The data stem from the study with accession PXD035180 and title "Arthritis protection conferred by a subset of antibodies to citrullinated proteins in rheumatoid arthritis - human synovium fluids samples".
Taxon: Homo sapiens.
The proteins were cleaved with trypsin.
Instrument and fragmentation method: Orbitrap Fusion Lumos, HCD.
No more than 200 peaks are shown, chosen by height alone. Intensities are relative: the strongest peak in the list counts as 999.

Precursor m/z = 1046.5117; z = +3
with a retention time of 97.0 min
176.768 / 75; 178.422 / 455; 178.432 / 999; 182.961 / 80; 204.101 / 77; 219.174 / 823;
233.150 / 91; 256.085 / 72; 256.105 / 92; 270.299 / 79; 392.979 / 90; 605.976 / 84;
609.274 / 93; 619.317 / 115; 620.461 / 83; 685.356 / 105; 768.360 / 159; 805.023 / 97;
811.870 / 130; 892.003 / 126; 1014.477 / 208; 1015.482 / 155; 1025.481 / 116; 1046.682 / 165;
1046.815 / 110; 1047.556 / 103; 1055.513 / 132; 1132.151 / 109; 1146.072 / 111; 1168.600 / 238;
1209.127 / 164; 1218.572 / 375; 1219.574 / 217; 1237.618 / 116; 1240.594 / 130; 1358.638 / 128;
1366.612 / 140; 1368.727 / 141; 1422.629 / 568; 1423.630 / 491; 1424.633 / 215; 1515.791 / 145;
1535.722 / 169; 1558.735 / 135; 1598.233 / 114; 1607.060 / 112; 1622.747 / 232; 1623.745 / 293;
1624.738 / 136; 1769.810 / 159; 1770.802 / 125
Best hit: NVKENIQDNISLFSLGM(+15.99)GFDVDYDFLK
Assignment confidence: good
PTMs: oxidation on M17 | Molecular formula: C141H213N33O46S | Error: +2.2 ppm | Intensity explained: 49% | Cleavages seen: 9 of 26 | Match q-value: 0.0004 | Protein: Inter-alpha-trypsin inhibitor heavy chain H2 (ITIH2, P19823) | Position in protein: 437-463 | Precursor neutral mass: 3136.513 Da | Order not fixed by the main ion series: N1-N9, S11-L12, G16-M17, G18-F19, D20-D22, Y23-K27
Matched peaks: y5 = 685.36, y8 = 1014.48, y10 = 1218.57, y12 = 1422.63, y13 = 1535.72, y13++ = 768.36, y14 = 1622.75, y14++ = 811.87, y15 = 1769.81, b9 = 1055.51, b10 = 1168.60, b12 = 1368.73, b13 = 1515.79, y12-CH4SO = 1358.64, b11-H2O = 1237.62, b11-H2O++ = 619.32, y8 13C = 1015.48, y10 13C = 1219.57, y12 13C = 1423.63, y12 13C2 = 1424.63, y14 13C = 1623.75, y14 13C2 = 1624.74, y15 13C = 1770.80